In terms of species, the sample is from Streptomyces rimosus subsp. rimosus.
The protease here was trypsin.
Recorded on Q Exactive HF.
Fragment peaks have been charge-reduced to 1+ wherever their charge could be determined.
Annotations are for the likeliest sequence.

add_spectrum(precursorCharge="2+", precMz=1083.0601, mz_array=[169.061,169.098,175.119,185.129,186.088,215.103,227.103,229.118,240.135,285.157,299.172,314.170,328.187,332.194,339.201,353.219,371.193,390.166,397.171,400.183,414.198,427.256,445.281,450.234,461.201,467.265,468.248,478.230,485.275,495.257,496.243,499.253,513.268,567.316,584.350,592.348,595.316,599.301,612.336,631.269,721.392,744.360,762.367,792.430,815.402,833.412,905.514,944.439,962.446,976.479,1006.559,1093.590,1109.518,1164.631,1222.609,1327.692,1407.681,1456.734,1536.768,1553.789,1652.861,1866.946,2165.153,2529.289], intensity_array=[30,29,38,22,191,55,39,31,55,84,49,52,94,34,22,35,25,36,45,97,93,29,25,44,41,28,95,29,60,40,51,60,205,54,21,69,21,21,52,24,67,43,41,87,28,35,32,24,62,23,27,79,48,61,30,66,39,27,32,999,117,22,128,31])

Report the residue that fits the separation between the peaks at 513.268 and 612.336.
That is a gap of 99.068, so it matches valine (V) (residue mass 99.068).

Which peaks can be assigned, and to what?
m/z 332.194: y3 +NAK
m/z 445.281: y4 +L
m/z 592.348: y5 +F
m/z 721.392: y6 +E
m/z 792.430: y7 +A
m/z 905.514: y8 +L
m/z 1006.559: y9 +T
m/z 1093.590: y10 +S
m/z 1164.631: y11 +A
m/z 1327.692: y12 +Y
m/z 1456.734: y13 +E
m/z 1553.789: y14 +P
m/z 1652.861: y15 +V
m/z 1866.946: y17 +DV
m/z 186.088: b2 +GQ
m/z 299.172: b3 +I
m/z 414.198: b4 +D
m/z 513.268: b5 +V
m/z 612.336: b6 +V
m/z 1536.768: y14-NH3
m/z 169.061: b2-NH3
m/z 397.171: b4-NH3
m/z 495.257: b5-H2O
m/z 496.243: b5-NH3
m/z 595.316: b6-NH3
m/z 485.275: a5
m/z 185.129: int(LA)
m/z 215.103: int(DV)
m/z 227.103: int(PE)
m/z 229.118: int(ID)
m/z 314.170: int(DVV)
m/z 328.187: int(IDV)
m/z 390.166: int(PEY)
m/z 427.256: int(IDVV)
m/z 461.201: int(PEYA)

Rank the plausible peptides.
GQIDVVPEYASTLAEFLNAK (secure, 99%)